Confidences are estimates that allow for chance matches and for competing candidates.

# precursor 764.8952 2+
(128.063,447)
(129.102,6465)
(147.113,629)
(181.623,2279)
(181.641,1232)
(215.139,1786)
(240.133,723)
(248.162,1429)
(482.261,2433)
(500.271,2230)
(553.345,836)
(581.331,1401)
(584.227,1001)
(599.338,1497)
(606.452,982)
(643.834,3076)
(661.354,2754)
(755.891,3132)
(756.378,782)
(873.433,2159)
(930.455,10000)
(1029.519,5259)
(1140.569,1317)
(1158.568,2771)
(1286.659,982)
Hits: {"EIKEVGPDGQEVTK": "99%"}
PTMs: none | Elemental formula: C65H109N17O25 | Mass error: -1.4 ppm | Matched intensity: 85% | Cleavages seen: 8 of 13 | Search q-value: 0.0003 | Protein match: Eukaryotic translation initiation factor 2 subunit alpha homolog (At2g40290, Q9SIZ2) | Position in protein: 166-179 | Species: Arabidopsis thaliana | Precursor neutral mass: 1527.776 Da
Fragment matches: y1-H2O at 129.102, y1 at 147.113, a2 at 215.139, y2 at 248.162, b4-H2O at 482.261, b4 at 500.271, b5-H2O at 581.331, b5 at 599.338, y12++ at 643.834, y6 at 661.354, precursor-H2O++ at 755.891, precursor-NH3++ at 756.378, y8 at 873.433, y9 at 930.455, y10 at 1029.519, y11 at 1158.568, y12 at 1286.659

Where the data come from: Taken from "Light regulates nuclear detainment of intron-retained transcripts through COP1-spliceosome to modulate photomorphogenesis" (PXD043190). Sample from Arabidopsis thaliana. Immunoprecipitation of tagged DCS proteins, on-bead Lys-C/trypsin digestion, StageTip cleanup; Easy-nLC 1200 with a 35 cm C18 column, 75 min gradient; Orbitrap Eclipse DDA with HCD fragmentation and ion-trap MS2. Sample conditions: genotype: DCS1 overexpression (YFP tag); treatment: immunoprecipitation bait DCS1 (YFP tag). The protein sample was treated with trypsin for digestion. For these spectra the fragmentation method was HCD.